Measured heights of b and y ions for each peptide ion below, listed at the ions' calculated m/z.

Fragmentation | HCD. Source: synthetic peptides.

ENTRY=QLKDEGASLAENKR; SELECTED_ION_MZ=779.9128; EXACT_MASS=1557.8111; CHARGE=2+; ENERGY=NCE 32
175.12,"509"(y1) 242.15,"180"(b2) 303.21,"110"(y2) 370.24,"30"(b3) 417.26,"260"(y3)
485.27,"110"(b4) 537.78,"40"(y10^2+) 546.30,"170"(y4) 595.29,"80"(y11^2+) 614.31,"80"(b5)
617.34,"370"(y5) 659.34,"839"(y12^2+) 671.34,"20"(b6) 715.88,"160"(y13^2+) 730.42,"260"(y6)
742.37,"30"(b7) 817.45,"599"(y7) 888.49,"260"(y8) 945.51,"999"(y9) 1074.55,"669"(y10)
1189.58,"989"(y11) 1317.68,"490"(y12) 1384.71,"20"(b13)
//

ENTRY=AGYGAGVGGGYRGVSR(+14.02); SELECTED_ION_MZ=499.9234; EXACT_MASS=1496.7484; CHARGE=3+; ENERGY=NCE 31
129.07,"20"(b2) 189.13,"20"(y1) 292.13,"20"(b3) 349.15,"20"(b4) 432.26,"10"(y4)
433.24,"20"(y8^2+) 461.75,"170"(y9^2+) 511.28,"60"(y10^2+) 539.79,"480"(y11^2+) 575.31,"300"(y12^2+)
603.82,"999"(y13^2+) 685.35,"110"(y14^2+) 713.86,"120"(y15^2+)
//

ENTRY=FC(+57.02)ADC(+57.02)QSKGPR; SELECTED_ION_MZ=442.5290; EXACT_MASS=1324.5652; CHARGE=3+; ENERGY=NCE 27
165.10,"220"(y3^2+) 175.12,"10"(y1) 272.17,"20"(y2) 308.11,"110"(b2) 329.19,"110"(y3)
416.71,"210"(y7^2+) 457.29,"40"(y4) 474.22,"190"(y8^2+) 494.17,"10"(b4) 509.74,"999"(y9^2+)
544.32,"90"(y5) 589.76,"699"(y10^2+) 672.38,"50"(y6) 832.41,"40"(y7) 947.44,"40"(y8)
//

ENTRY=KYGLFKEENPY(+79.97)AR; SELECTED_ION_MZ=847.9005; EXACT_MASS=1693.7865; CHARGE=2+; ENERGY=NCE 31
175.12,"320"(y1) 462.27,"180"(b4) 586.24,"989"(y4) 609.34,"140"(b5) 617.27,"170"(y9^2+)
700.28,"579"(y5) 702.32,"999"(y11^2+) 737.43,"350"(b6) 783.85,"969"(y12^2+) 829.32,"500"(y6)
866.48,"110"(b7) 958.37,"769"(y7) 995.52,"140"(b8) 1086.46,"929"(y8) 1109.56,"320"(b9)
1233.53,"859"(y9) 1403.64,"320"(y11)
//

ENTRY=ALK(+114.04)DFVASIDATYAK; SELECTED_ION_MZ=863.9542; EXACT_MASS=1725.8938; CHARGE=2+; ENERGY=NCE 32
147.11,"90"(y1) 185.13,"50"(b2) 218.15,"140"(y2) 381.21,"220"(y3) 427.27,"669"(b3)
482.26,"200"(y4) 542.29,"120"(b4) 553.30,"270"(y5) 668.33,"260"(y6) 689.36,"130"(b5)
771.89,"180"(y13^2+) 781.41,"140"(y7) 788.43,"140"(b6) 828.44,"30"(y14^2+) 859.47,"60"(b7)
868.44,"480"(y8) 939.48,"999"(y9) 946.50,"20"(b8) 1038.55,"500"(y10) 1174.61,"20"(b10)
1185.61,"390"(y11) 1300.64,"609"(y12) 1542.78,"60"(y13)
//

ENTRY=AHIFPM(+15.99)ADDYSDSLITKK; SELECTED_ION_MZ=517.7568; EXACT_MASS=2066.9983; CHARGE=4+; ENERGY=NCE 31
147.11,"90"(y1) 209.10,"240"(b2) 245.17,"30"(y4^2+) 275.21,"100"(y2) 283.66,"240"(b5^2+)
301.72,"30"(y5^2+) 322.19,"370"(b3) 345.23,"60"(y6^2+) 357.18,"170"(b6^2+) 376.26,"290"(y3)
402.74,"30"(y7^2+) 446.26,"80"(y8^2+) 469.26,"999"(b4) 489.34,"350"(y4) 507.72,"10"(b9^2+)
527.79,"150"(y9^2+) 533.92,"30"(y14^3+) 566.31,"90"(b5) 585.31,"150"(y10^2+) 602.42,"90"(y5)
642.82,"190"(y11^2+) 678.34,"250"(y12^2+) 689.46,"150"(y6) 713.34,"120"(b6) 751.86,"30"(y13^2+)
804.48,"170"(y7) 891.51,"320"(y8) 1014.43,"40"(b9) 1054.58,"60"(y9) 1169.60,"30"(y10)
//

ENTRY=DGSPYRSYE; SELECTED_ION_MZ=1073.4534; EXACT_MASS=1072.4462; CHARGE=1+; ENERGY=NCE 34
260.09,"20"(b3) 357.14,"20"(b4) 520.20,"20"(b5) 554.26,"30"(y4) 676.30,"90"(b6)
763.34,"40"(b7) 814.37,"70"(y6) 901.41,"20"(y7) 926.40,"50"(b8) 958.43,"999"(y8)
//

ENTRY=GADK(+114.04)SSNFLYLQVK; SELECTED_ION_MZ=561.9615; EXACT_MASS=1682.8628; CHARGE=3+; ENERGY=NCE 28
129.07,"50"(b2) 147.11,"90"(y1) 244.09,"20"(b3) 246.18,"70"(y2) 325.70,"60"(y5^2+)
374.24,"100"(y3) 382.24,"20"(y6^2+) 461.21,"50"(b8^2+) 486.23,"70"(b4) 487.32,"320"(y4)
650.39,"999"(y5) 660.29,"20"(b6) 763.47,"370"(y6) 774.34,"170"(b7) 778.41,"70"(y12^2+)
910.54,"60"(y7) 921.41,"270"(b8) 1034.49,"60"(b9)
//

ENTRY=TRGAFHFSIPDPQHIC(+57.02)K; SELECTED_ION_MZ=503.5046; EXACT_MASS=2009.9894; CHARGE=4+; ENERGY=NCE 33
147.11,"161"(y1) 258.16,"11"(b2) 279.15,"140"(y4^2+) 307.14,"408"(y2) 335.67,"677"(b6^2+)
386.21,"64"(b4) 391.70,"752"(y6^2+) 409.21,"365"(b7^2+) 420.23,"204"(y3) 452.72,"999"(b8^2+)
497.74,"215"(y8^2+) 509.27,"204"(b9^2+) 533.28,"569"(b5) 557.29,"462"(y4) 557.79,"11"(b10^2+)
615.31,"311"(b11^2+) 663.83,"11"(b12^2+) 670.34,"462"(b6) 671.33,"172"(y11^2+) 685.35,"97"(y5)
727.86,"21"(b13^2+) 782.40,"344"(y6) 817.41,"54"(b7) 897.42,"43"(y7) 904.44,"54"(b8)
994.48,"129"(y8) 1017.53,"75"(b9)
//

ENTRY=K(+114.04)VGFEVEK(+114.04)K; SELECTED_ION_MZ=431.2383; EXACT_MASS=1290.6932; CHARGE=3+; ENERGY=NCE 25
147.11,"50"(y1) 200.12,"10"(b3^2+) 273.66,"20"(b4^2+) 309.18,"190"(y4^2+) 338.18,"100"(b5^2+)
342.21,"180"(b2) 373.71,"40"(y5^2+) 387.71,"20"(b6^2+) 389.25,"370"(y2) 399.24,"300"(b3)
447.24,"90"(y6^2+) 475.75,"50"(y7^2+) 518.29,"929"(y3) 525.28,"20"(y8^2+) 546.30,"509"(b4)
617.36,"709"(y4) 675.35,"999"(b5) 746.40,"230"(y5) 774.41,"120"(b6) 893.47,"70"(y6)
903.46,"40"(b7) 950.49,"40"(y7) 1049.56,"10"(y8)
//

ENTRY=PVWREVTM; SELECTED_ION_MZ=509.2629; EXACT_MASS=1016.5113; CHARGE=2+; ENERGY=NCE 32
150.06,"230"(y1) 197.13,"140"(b2) 251.11,"180"(y2) 334.68,"130"(b5^2+) 384.21,"110"(b6^2+)
434.74,"40"(b7^2+) 635.32,"80"(y5) 668.35,"150"(b5) 767.42,"200"(b6) 821.40,"999"(y6)
868.47,"100"(b7) 920.47,"450"(y7)
//